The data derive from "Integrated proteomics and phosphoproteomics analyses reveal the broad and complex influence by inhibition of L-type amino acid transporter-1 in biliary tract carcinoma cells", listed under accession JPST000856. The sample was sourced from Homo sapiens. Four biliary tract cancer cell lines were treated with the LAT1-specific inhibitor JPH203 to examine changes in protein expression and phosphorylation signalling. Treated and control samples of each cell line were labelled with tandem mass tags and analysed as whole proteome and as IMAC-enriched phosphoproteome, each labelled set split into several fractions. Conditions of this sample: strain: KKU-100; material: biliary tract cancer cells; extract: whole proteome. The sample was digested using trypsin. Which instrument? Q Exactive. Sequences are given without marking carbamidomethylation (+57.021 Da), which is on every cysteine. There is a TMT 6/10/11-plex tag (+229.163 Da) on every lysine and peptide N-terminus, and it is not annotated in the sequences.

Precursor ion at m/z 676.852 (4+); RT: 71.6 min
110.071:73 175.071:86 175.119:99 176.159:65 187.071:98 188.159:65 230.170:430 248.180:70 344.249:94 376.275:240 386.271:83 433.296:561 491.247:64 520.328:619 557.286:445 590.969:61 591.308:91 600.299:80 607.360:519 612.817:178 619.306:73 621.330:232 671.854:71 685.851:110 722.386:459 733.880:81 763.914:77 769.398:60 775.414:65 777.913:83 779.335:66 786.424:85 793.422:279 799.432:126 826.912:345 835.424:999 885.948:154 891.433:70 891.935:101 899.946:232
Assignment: RQAQQERDELADEIAN(deam)SSGK
Assignment confidence: 0.99
Modifications: deamidation on N16
Molecular formula: C105[13C]8H188N32[15N]2O42
Calculated mass: 2703.3829 Da
Backbone bonds with an ion: 12 of 19
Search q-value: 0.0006
Protein's organism: Homo sapiens
Measured neutral mass: 2703.379 Da
Residues whose order the peaks leave open: Q2-D8, L10-A11
Peaks accounted for: b12++ = 835.424; y3 = 520.328; y2 = 433.296; y4 = 607.360; y5 = 722.386; b12+++ = 557.286; intact tag = 230.170; b12-NH3++ = 826.912; y6 = 793.422; y1 = 376.275; b8++ = 621.330; b13++ = 899.946; b8-NH3++ = 612.817; b9++ = 685.851; b13-NH3++ isotope = 891.935; internal AD = 187.071; internal SS = 175.071; b1 = 386.271; b11++ = 777.913; b10-NH3++ = 733.880; b13+++ = 600.299; b13-NH3++ = 891.433; y6-H2O = 775.414; b11-NH3++ = 769.398